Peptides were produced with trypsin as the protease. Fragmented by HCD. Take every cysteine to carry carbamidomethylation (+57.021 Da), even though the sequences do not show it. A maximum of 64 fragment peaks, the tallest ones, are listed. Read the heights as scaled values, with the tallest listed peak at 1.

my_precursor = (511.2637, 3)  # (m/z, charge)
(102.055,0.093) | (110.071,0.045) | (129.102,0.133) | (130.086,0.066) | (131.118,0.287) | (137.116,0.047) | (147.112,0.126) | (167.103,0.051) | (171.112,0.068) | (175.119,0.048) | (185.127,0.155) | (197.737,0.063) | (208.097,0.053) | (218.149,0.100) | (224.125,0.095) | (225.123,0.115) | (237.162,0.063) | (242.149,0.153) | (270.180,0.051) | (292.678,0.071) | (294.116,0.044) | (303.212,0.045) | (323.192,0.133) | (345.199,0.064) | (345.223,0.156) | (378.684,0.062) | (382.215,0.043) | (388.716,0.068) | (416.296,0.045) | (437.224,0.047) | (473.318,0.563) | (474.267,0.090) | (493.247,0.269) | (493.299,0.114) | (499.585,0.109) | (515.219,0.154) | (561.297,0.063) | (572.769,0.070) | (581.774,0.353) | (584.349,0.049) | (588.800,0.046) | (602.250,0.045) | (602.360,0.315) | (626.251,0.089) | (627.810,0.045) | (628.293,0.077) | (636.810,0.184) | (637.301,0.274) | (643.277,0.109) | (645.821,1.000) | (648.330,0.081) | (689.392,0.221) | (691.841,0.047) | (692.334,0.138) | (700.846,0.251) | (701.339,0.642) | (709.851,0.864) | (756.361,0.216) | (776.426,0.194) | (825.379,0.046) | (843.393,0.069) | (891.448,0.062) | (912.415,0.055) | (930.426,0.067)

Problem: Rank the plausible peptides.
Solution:
- LQNREDSSEGIRK (confidence 0.99)

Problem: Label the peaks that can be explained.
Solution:
  645.821 y(11)(2+)
  709.851 y(12)(2+)
  701.339 y(12)-17(2+)
  473.318 y(4)
  602.360 y(5)
  700.846 y(12)-18(2+)
  689.392 y(6)
  756.361 b(6)
  776.426 y(7)
  636.810 y(11)-18(2+)
  515.219 NRED internal
  242.149 b(2)
  129.102 y(1)-18
  147.112 y(1)
  225.123 b(2)-17
  102.055 imm. E
  292.678 y(5)-18(2+)
  843.393 b(7)
  388.716 y(7)(2+)
  171.112 GI internal
  930.426 b(8)
  130.086 y(1)-17
  345.199 y(6)(2+)
  237.162 y(4)(2+)
  378.684 b(6)(2+)
  891.448 y(8)
  912.415 b(8)-18
  584.349 y(5)-18
  437.224 y(8)-18(2+)
  588.800 y(10)(2+)
  825.379 b(7)-18
  303.212 y(2)
  416.296 y(3)

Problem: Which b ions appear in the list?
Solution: b2, b6, b7 and b8.

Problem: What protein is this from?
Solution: Citron Rho-interacting kinase (CIT, O14578), residues 676 to 688.